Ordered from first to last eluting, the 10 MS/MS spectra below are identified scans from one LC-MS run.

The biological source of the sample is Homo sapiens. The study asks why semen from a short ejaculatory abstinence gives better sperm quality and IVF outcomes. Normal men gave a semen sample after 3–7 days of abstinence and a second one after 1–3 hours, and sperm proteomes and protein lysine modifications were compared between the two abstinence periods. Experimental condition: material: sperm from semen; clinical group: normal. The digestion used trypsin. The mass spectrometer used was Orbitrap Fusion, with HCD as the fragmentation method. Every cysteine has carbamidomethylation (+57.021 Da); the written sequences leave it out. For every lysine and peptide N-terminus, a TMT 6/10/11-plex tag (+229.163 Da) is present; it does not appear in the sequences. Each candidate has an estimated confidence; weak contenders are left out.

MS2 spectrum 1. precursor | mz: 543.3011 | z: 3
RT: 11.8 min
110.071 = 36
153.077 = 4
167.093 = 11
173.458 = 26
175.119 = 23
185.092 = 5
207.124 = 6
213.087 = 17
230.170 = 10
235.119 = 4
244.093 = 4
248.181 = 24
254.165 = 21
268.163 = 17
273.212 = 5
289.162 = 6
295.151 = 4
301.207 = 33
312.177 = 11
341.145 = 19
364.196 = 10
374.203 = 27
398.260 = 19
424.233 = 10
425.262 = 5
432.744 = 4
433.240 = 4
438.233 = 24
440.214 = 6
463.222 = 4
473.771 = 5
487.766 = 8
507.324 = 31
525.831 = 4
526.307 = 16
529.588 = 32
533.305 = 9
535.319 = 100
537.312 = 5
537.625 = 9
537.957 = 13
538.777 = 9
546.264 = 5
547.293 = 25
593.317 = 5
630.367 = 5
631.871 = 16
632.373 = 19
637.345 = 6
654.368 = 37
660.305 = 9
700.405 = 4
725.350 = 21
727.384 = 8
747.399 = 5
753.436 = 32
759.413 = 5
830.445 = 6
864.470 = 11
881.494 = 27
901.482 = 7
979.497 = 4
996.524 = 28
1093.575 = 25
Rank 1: APHPDQVQTLHR
Estimated probability: 99%
Could also be: none
Assigned peaks: Imm-H (110.071), y1 (175.119), int. PD-CO (185.092), int. PH-CO (207.124), int. PD (213.087), cleaved tag (230.170), int. PH (235.119), int. DQ (244.093), b3(2+) (268.163), a1 (273.212), y2-NH3 (295.151), b1 (301.207), y2 (312.177), int. PDQ (341.145), b5(2+) (374.203), b2 (398.260), y3 (425.262), b6(2+) (438.233), int. PDQV (440.214), b7(2+) (487.766), a3 (507.324), y4 (526.307), b3 (535.319), prec-NH3(3+) (537.625), prec-NH3(3+) M+1 (537.957), y9-NH3(2+) (538.777), y9(2+) (547.293), b9-H2O(2+) (593.317), b4 (632.373), y5-NH3 (637.345), y5 (654.368), b11(2+) (727.384), b5 (747.399), y6 (753.436), y7-NH3 (864.470), y7 (881.494), y8-NH3 (979.497), y8 (996.524), y9 (1093.575)

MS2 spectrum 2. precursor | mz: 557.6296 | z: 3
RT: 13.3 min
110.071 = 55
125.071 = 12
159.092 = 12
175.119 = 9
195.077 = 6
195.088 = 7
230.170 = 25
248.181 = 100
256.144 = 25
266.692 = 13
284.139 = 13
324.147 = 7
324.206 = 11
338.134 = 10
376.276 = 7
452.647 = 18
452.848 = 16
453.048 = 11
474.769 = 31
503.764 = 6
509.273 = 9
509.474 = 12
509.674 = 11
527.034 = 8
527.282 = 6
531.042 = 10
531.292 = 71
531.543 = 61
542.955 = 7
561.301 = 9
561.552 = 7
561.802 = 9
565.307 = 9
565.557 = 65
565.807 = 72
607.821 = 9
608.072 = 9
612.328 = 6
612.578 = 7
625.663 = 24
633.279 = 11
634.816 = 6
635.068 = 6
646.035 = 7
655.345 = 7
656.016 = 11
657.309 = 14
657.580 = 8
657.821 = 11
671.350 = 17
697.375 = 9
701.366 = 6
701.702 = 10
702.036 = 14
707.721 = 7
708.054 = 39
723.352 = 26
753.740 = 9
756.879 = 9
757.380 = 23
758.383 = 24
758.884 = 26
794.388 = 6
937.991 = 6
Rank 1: NYTDATEDRK
Estimated probability: 90%
Could also be: none
Assigned peaks: cleaved tag (230.170), y2(2+) (266.692), y3(2+) (324.206), y1 (376.276), y6(2+) (474.769), b4 (723.352), b5 (794.388)

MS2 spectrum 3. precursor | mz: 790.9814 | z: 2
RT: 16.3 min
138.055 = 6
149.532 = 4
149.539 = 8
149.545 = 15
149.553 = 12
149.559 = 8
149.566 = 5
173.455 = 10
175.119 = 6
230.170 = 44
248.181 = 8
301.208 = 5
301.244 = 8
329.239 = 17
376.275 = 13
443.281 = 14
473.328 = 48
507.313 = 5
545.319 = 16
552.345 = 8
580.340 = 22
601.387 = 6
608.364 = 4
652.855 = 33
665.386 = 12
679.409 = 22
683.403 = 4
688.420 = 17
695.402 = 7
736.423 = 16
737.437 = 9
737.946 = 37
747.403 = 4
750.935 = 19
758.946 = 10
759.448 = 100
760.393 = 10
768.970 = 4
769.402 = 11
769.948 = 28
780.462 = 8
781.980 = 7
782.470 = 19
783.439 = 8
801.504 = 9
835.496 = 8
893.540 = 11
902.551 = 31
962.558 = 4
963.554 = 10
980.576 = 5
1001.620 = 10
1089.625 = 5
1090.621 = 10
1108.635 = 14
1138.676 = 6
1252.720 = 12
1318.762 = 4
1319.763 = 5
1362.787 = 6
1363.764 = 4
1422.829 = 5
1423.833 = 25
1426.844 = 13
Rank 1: VNHVTLSQPK
Estimated probability: 99%
Could also be: none
Assigned peaks: cleaved tag (230.170), a1 (301.244), b1 (329.239), y1 (376.275), b2 (443.281), y2 (473.328), a3 (552.345), b3 (580.340), y3 (601.387), b4 (679.409), y4 (688.420), b5 (780.462), prec-H2O(2+) (781.980), prec-NH3(2+) (782.470), y5 (801.504), b6 (893.540), y6 (902.551), b7-H2O (962.558), b7-NH3 (963.554), b7 (980.576), y7 (1001.620), b8-H2O (1090.621), b8 (1108.635), y8 (1138.676), y9 (1252.720)

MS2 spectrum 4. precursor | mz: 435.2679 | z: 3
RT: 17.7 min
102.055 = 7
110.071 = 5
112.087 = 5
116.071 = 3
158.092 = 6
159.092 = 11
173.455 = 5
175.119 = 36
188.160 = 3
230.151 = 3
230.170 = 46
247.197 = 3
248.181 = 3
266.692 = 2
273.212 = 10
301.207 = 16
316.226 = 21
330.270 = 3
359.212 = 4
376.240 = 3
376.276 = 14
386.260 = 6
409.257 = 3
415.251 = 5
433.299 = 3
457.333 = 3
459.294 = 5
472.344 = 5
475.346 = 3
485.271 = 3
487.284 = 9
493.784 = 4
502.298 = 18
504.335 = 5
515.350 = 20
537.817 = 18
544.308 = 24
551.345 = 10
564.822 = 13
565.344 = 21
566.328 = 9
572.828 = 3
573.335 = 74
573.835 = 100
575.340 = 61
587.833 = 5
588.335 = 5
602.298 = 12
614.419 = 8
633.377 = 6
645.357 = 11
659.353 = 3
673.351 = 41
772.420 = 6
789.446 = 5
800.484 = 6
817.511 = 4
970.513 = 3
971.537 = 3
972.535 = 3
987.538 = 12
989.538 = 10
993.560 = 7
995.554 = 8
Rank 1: AWGEVKR
Estimated probability: 99%
Could also be: none
Assigned peaks: Imm-E (102.055), Imm-R-NH3 (112.087), y1-NH3 (158.092), Imm-W (159.092), y1 (175.119), cleaved tag (230.170), y2(2+) (266.692), a1 (273.212), b1 (301.207), y3(2+) (316.226), y5(2+) (409.257), a2 (459.294), b2 (487.284), y6-NH3(2+) (493.784), y6(2+) (502.298), y2-NH3 (515.350), b3 (544.308), b6(2+) (565.344), y3-NH3 (614.419), a4 (645.357), b4 (673.351), b5 (772.420), y5-NH3 (800.484), y5 (817.511)

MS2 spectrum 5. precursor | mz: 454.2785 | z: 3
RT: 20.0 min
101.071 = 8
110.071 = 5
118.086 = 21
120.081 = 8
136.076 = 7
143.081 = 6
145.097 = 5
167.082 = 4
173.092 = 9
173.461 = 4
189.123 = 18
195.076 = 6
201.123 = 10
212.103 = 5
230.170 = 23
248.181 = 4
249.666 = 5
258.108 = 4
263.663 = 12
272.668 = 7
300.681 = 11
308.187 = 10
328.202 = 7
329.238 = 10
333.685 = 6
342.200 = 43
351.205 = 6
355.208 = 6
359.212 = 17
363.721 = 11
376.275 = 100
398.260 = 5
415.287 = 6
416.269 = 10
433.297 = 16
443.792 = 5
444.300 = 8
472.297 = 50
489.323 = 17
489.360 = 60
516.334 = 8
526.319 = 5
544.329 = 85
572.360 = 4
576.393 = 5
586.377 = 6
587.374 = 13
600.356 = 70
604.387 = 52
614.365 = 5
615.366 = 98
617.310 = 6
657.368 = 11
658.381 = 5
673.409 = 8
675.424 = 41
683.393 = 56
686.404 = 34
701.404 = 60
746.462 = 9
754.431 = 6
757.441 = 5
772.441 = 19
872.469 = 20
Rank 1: VSQAAADLK
Estimated probability: 99%
Could also be: none
Assigned peaks: Imm-Q (101.071), int. AA (143.081), cleaved tag (230.170), int. AAD (258.108), b1 (329.238), y1 (376.275), b2-H2O (398.260), b2 (416.269), y2 (489.360), a3 (516.334), b3-H2O (526.319), b3 (544.329), y3-H2O (586.377), a4 (587.374), y3 (604.387), b4 (615.366), y4 (675.424), b5 (686.404), y5 (746.462), b6 (757.441), b7 (872.469)

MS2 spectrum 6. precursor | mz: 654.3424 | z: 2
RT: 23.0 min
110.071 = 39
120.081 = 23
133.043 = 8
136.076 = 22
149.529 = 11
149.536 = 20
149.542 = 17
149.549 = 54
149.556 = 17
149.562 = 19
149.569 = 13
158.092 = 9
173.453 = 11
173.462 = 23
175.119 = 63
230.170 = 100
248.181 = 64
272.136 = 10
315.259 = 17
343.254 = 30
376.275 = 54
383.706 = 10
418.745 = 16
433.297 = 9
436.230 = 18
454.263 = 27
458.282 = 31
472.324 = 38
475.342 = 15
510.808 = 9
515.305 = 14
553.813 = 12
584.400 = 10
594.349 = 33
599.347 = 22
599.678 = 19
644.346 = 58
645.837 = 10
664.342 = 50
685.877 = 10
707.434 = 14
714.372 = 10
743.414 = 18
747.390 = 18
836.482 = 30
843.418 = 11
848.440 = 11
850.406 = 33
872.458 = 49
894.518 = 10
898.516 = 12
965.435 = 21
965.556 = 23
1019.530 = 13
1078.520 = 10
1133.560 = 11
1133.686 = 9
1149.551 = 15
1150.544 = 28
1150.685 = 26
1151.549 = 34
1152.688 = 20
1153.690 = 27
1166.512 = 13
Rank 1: LDADVEFNR
Estimated probability: 99%
Could also be: none
Assigned peaks: Imm-F (120.081), y1-NH3 (158.092), y1 (175.119), cleaved tag (230.170), y2-NH3 (272.136), a1 (315.259), b1 (343.254), y3 (436.230), b2 (458.282), b4 (644.346), prec-NH3(2+) (645.837), y5 (664.342), b5 (743.414), y7 (850.406), b6 (872.458), y8 (965.435), b7 (1019.530), b8 (1133.560)

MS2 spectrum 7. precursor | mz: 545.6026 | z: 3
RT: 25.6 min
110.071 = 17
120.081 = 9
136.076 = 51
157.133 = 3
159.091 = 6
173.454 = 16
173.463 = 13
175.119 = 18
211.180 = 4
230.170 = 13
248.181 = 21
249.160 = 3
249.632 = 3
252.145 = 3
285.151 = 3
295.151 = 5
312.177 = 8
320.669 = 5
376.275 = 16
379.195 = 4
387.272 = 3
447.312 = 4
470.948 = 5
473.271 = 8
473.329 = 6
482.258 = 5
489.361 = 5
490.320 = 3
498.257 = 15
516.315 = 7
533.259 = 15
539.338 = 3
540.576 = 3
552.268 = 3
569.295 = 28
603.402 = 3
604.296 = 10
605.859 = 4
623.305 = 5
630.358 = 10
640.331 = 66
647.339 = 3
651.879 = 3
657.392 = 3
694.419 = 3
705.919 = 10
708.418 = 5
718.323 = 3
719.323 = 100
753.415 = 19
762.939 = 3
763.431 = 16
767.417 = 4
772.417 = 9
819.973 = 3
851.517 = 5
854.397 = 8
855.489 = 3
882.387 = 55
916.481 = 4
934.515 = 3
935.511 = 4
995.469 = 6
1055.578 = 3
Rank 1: MGDADYLAAWHR
Estimated probability: 99%
Could also be: none
Assigned peaks: Imm-H (110.071), Imm-Y (136.076), Imm-W (159.091), y1 (175.119), cleaved tag (230.170), y3(2+) (249.632), y4(2+) (285.151), y2-NH3 (295.151), y2 (312.177), y5(2+) (320.669), y3 (498.257), b3 (533.259), y4-NH3 (552.268), y4 (569.295), b4 (604.296), y5-NH3 (623.305), y5 (640.331), b5 (719.323), y6 (753.415), a6 (854.397), b6 (882.387), y7 (916.481), b7 (995.469)

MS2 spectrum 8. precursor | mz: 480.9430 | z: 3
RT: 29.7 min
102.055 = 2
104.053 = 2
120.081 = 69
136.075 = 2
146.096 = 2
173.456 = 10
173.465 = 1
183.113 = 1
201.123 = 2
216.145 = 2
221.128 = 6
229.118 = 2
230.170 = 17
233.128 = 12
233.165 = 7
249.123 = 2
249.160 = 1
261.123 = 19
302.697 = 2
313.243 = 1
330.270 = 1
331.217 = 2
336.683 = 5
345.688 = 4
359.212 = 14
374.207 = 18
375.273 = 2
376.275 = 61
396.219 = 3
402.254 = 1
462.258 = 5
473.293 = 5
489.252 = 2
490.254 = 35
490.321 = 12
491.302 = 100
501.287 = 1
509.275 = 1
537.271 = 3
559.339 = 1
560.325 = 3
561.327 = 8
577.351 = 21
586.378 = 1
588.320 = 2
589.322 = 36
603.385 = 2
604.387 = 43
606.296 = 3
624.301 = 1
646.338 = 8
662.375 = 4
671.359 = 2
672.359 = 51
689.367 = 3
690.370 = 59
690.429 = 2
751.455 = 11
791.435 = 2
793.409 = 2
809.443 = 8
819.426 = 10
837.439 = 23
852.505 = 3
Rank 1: EMVTFLDK
Estimated probability: 99%
Could also be: none
Assigned peaks: Imm-E (102.055), Imm-M (104.053), Imm-F (120.081), int. VT-H2O (183.113), int. VT (201.123), int. TF-CO (221.128), int. LD (229.118), cleaved tag (230.170), int. TF (249.123), y3(2+) (302.697), a1 (331.217), b1 (359.212), y1 (376.275), a2 (462.258), y2-H2O (473.293), b2 (490.254), y2 (491.302), a3 (561.327), y3-H2O (586.378), b3 (589.322), y3 (604.387), a4 (662.375), b4-H2O (672.359), b4 (690.370), y4 (751.455), a5 (809.443), b5-H2O (819.426), b5 (837.439), y5 (852.505)

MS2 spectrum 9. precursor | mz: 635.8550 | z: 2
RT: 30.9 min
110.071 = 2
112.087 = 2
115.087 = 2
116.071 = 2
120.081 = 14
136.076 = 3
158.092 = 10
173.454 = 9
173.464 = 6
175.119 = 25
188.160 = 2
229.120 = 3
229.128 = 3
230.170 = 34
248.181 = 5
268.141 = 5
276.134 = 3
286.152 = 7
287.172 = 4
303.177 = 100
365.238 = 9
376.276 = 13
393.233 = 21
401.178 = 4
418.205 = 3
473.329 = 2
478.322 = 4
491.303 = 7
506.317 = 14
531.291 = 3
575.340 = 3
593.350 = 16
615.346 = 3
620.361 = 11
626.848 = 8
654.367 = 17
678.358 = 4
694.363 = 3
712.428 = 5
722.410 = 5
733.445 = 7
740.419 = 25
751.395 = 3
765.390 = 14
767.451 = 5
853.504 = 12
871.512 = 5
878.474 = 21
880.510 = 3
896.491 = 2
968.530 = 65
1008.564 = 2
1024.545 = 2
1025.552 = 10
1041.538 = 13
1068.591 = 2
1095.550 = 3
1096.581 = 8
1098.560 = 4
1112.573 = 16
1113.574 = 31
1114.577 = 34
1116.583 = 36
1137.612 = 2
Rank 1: YLSFLDGAR
Estimated probability: 99%
Could also be: none
Assigned peaks: Imm-R-NH3 (112.087), Imm-F (120.081), Imm-Y (136.076), y1-NH3 (158.092), y1 (175.119), int. LD (229.120), y2-NH3 (229.128), cleaved tag (230.170), y3-NH3 (286.152), y3 (303.177), a1 (365.238), b1 (393.233), y4-NH3 (401.178), y4 (418.205), a2 (478.322), b2 (506.317), y5 (531.291), b3-H2O (575.340), b3 (593.350), prec-H2O(2+) (626.848), y6 (678.358), a4 (712.428), b4-H2O (722.410), b4 (740.419), y7 (765.390), b5 (853.504), y8 (878.474), b6 (968.530), b7 (1025.552), a8 (1068.591), b8 (1096.581)

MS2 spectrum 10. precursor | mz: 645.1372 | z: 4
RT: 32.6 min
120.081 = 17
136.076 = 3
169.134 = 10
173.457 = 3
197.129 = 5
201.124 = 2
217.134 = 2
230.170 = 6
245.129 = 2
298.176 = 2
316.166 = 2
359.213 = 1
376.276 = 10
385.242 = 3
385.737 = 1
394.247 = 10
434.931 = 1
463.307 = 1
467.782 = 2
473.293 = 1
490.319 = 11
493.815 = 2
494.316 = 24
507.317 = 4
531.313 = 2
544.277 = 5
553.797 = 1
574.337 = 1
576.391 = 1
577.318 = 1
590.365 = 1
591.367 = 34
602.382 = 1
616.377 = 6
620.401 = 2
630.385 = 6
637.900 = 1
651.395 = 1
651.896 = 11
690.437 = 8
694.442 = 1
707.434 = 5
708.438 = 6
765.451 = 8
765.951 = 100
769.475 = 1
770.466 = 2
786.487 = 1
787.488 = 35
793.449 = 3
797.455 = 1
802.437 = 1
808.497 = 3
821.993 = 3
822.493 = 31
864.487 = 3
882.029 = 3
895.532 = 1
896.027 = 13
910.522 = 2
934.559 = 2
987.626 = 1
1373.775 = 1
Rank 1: EATVKPFAIDIFPVTNK
Estimated probability: 99%
Could also be: none
Assigned peaks: Imm-F (120.081), int. PV-CO (169.134), int. PV (197.129), int. TV (201.124), int. PF-CO (217.134), cleaved tag (230.170), int. PF (245.129), int. PVT (298.176), int. PFA (316.166), b1 (359.213), y1 (376.276), y5-H2O(2+) (385.242), y5-NH3(2+) (385.737), y5(2+) (394.247), y6(2+) (467.782), y2-NH3 (473.293), y2 (490.319), b5(2+) (494.316), int. PFAID (544.277), y3-NH3 (574.337), y3 (591.367), int. KPF (602.382), b7(2+) (616.377), b8(2+) (651.896), y4 (690.437), b9(2+) (708.438), b10(2+) (765.951), y5-H2O (769.475), y5-NH3 (770.466), y5 (787.488), b11(2+) (822.493), b12(2+) (896.027), y6 (934.559), b5 (987.626)
Looks chimeric with: GLMVYANQVASDM(ox)M(ox)VSLMK (4+), giving y2 (507.317), b3 (531.313), y3 (620.401), b4 (630.385), y4 (707.434), b5 (793.449), b6 (864.487)